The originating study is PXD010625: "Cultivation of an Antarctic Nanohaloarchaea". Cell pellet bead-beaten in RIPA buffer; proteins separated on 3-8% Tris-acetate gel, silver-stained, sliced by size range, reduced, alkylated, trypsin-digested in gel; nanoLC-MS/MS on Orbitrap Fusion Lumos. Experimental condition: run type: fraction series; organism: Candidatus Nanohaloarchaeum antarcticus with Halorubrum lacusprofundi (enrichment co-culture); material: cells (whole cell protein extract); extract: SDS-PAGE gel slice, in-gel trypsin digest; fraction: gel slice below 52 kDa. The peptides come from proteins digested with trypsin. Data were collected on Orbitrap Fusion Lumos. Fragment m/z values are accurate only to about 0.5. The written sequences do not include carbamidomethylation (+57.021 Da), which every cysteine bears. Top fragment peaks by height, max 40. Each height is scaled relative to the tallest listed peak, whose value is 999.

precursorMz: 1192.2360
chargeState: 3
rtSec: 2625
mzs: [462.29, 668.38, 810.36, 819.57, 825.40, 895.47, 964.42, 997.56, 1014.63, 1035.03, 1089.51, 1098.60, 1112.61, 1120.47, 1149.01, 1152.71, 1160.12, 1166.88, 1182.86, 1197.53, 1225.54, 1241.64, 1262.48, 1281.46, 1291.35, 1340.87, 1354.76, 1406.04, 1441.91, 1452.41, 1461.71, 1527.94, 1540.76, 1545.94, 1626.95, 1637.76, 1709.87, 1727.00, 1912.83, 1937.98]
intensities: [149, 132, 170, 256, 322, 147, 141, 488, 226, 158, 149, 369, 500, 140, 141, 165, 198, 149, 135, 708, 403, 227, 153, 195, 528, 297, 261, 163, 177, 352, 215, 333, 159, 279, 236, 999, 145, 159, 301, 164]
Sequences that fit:
- LNEEWGGLDILVHSVGFAPGEELDGDFTDVTSR: 90%
Modified residues: none; Bonds covered: 11 of 32; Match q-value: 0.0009; Measured neutral mass: 3573.686 Da
Explained peaks: 1637.76 y15 | 1112.61 y10 | 997.56 y9 | 1225.54 y11 | 1452.41 y28++ | 825.40 y7 | 1912.83 y18 | 1354.76 y12 | 819.57 y15++ | 1014.63 b9 | 1281.46 y24++ | 1937.98 b18 | 1540.76 y14 | 462.29 y4 | 1166.88 b22-H2O++